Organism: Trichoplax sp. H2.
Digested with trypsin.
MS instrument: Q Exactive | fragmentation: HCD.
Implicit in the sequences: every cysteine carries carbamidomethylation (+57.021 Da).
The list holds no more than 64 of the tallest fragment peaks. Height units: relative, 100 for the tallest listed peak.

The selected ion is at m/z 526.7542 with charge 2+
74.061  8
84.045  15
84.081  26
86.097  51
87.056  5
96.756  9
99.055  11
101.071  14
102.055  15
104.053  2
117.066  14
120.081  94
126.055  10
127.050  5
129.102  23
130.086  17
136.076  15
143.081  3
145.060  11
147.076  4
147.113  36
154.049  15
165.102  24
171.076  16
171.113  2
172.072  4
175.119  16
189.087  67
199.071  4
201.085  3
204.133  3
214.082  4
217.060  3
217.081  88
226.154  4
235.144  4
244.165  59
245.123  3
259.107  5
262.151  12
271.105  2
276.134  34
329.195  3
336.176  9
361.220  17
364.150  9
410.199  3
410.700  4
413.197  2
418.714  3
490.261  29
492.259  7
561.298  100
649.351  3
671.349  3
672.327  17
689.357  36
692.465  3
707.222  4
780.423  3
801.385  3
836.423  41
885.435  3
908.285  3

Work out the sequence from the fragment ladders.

Given a precursor m/z of 526.7542 and a charge of 2+, the neutral mass equals 1051.494 Da.

The y ladder begins at 19.018 (water plus a proton) and is read from the C-terminus:
y1 175.119: +156.101 = R
y2 262.151: +87.032 = S
y3 361.220: +99.069 = V
y4 490.261: +129.041 = E
y5 561.298: +71.037 = A
y6 689.357: +128.059 = Q
y7 836.423: +147.066 = F
MH+ exceeds the last y ion by 216.08, corresponding to a gap (could be D + T, or E + S, in either order)

From the N-terminus, the b series, with one proton (1.007) as its origin:
b2 217.081: +216.074 = a gap (could be D + T, or E + S, in either order)
b3 364.150: +147.069 = F

Sequence with mass gaps: <gap 216.074>FQAEVSR.

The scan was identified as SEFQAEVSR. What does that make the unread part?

216.074 Da is SE, whose residues add up to 216.075.
Calculated mass 1051.493 Da; observed 1051.494 Da.

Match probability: 99%
Ion assignments: 175.119 [y(1)]; 262.151 [y(2)]; 361.220 [y(3)]; 490.261 [y(4)]; 561.298 [y(5)]; 689.357 [y(6)]; 836.423 [y(7)]; 418.714 [y(7)^2]; 217.081 [b(2)]; 364.150 [b(3)]; 245.123 [y(2)-NH3]; 671.349 [y(6)-H2O]; 672.327 [y(6)-NH3]; 336.176 [y(6)-H2O^2]; 410.199 [y(7)-NH3^2]; 199.071 [b(2)-H2O]; 189.087 [a(2)]; 201.085 [internal AE]; 276.134 [internal FQ]; 84.045 [imm E-H2O]; 101.071 [imm Q]; 102.055 [imm E]; 120.081 [imm F]